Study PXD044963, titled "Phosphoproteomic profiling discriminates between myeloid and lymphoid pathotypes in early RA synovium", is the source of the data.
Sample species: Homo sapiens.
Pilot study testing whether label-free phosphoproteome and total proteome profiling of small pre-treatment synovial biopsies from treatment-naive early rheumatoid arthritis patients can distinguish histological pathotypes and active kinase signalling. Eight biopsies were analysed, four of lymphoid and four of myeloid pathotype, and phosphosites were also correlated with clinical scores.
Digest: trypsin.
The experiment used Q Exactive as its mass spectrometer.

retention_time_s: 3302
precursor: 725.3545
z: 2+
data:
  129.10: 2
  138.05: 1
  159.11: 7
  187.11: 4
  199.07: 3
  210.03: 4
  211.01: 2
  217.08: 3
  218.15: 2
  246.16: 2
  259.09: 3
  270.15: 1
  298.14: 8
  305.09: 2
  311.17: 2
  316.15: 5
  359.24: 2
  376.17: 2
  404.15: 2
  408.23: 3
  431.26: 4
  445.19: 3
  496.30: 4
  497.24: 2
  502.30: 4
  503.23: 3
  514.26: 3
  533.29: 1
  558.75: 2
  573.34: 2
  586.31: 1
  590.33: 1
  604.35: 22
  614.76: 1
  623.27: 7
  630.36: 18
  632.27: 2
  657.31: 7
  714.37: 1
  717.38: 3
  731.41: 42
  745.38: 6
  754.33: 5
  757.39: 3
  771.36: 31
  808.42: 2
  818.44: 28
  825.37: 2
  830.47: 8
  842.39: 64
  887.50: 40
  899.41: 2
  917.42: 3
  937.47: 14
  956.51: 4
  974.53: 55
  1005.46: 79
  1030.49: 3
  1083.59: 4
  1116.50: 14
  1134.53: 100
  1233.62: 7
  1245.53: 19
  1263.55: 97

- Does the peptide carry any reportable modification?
  Yes. On the peptide: carbamidomethylation on C4.

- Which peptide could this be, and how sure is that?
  {"DTVC(cam)SGVTGAANVAK": "near certain, 99%"}

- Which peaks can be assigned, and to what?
  m/z 218.15: y2
m/z 431.26: y4
m/z 502.30: y5
m/z 573.34: y6
m/z 630.36: y7
m/z 731.41: y8
m/z 830.47: y9
m/z 887.50: y10
m/z 974.53: y11
m/z 1233.62: y13
m/z 217.08: b2
m/z 316.15: b3
m/z 129.10: y1-H2O
m/z 714.37: y8-NH3
m/z 199.07: b2-H2O
m/z 298.14: b3-H2O
m/z 305.09: int C(cam)SG

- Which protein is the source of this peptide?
  Perilipin-4 (PLIN4, Q96Q06), residues 467 to 481.

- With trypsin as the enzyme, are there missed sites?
  The peptide contains none.

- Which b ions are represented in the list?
  b2 and b3.

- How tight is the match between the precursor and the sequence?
  We calculate m/z 725.3537, so the error is +1.0 ppm.